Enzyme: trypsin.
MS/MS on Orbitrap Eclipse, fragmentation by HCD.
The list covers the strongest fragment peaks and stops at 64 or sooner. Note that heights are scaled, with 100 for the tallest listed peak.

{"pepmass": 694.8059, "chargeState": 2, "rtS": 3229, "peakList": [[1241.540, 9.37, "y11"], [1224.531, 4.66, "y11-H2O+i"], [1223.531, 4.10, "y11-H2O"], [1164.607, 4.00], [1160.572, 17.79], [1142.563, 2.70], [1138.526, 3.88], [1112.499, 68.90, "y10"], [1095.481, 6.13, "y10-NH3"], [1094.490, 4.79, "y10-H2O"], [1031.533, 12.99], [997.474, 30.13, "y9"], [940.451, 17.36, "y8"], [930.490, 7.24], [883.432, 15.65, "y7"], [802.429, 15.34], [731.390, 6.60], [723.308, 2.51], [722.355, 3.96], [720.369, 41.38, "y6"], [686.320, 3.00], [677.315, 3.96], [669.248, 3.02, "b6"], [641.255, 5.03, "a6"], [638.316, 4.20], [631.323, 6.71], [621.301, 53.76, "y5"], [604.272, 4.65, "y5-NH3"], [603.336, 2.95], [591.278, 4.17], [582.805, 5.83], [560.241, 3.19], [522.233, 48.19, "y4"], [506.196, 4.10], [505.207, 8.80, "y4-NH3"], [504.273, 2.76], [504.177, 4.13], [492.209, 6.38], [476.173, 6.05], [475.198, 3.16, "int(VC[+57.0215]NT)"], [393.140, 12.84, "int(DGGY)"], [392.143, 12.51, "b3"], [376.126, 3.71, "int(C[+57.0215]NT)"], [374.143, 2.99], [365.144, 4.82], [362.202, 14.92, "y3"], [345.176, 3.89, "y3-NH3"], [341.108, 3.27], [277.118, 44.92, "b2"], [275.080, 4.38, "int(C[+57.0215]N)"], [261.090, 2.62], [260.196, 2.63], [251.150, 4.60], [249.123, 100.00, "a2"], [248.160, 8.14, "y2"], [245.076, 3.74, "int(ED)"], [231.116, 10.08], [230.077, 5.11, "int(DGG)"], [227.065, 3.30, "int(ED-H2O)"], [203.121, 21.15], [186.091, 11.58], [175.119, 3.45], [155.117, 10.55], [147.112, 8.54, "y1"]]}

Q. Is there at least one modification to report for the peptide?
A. Yes, the peptide is modified: carbamidomethylation on C9.

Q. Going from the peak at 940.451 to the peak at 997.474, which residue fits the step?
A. The peaks are 57.023 apart, matching glycine (G) with residue mass 57.021.

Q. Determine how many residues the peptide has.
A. It has 12 residues.

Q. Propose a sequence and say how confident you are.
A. FEDGGYVVC[+57.0215]NTK [almost certain]

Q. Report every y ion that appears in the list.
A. y1, y2, y3, y4, y5, y6, y7, y8, y9, y10 and y11.

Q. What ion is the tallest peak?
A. Peak at m/z 249.123, assigned a2: the first 2 residues (FE), charge 1+, minus CO.